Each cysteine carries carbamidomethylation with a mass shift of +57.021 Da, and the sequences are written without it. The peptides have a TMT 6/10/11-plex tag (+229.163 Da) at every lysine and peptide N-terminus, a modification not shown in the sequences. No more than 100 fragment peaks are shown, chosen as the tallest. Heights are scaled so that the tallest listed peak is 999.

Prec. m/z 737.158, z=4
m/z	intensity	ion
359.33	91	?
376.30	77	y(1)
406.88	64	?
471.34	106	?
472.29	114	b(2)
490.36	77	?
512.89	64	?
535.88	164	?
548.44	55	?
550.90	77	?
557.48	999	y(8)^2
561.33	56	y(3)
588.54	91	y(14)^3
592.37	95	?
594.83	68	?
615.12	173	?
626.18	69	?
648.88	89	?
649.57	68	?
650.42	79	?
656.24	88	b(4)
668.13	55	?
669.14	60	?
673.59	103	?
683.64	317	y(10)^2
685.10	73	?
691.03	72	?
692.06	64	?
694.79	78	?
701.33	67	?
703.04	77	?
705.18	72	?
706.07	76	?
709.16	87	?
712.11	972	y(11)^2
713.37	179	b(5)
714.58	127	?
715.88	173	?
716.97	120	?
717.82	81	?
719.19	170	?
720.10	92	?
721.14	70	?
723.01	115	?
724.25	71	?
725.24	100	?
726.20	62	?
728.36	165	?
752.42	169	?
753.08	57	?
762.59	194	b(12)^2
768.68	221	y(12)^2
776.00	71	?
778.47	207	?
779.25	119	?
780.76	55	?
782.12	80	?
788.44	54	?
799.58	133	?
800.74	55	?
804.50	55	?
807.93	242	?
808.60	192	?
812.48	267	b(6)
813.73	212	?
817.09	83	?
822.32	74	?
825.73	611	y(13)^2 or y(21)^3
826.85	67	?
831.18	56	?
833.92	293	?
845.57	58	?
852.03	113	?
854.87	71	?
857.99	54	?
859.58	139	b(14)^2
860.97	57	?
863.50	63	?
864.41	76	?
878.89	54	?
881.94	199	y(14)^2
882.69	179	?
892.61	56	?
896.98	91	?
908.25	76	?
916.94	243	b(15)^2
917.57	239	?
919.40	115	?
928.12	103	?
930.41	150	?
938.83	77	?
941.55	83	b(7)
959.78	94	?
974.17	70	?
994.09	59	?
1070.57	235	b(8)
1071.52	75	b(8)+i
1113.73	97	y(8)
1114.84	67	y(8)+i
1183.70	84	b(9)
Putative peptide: ELPSGVEELLNLGHDPLADRGQK - 99%
PTMs: only the fixed ones
Formula: C123[13C]8H215N33[15N]2O41
Intensity explained: 41%
Backbone bonds with an ion: 14 of 22
Taxon: Rattus norvegicus
Measured neutral mass: 2944.603 Da
Order not shown by the fragments: E1-L2, P3-S4, L10-N11, P16-R20, G21-Q22

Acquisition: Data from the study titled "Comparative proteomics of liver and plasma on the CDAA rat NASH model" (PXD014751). Sample source (organism): Rattus norvegicus. Recorded for this sample: strain: Han Wistar (RjHan:WI); time: 12 weeks on diet; diet: CDAA and CSAA animals mixed in one TMT plex. Digestion was done with trypsin. The fragmentation method was CID, and the measurements were made on Orbitrap Fusion Lumos. Fragment m/z values are accurate only to about 0.5.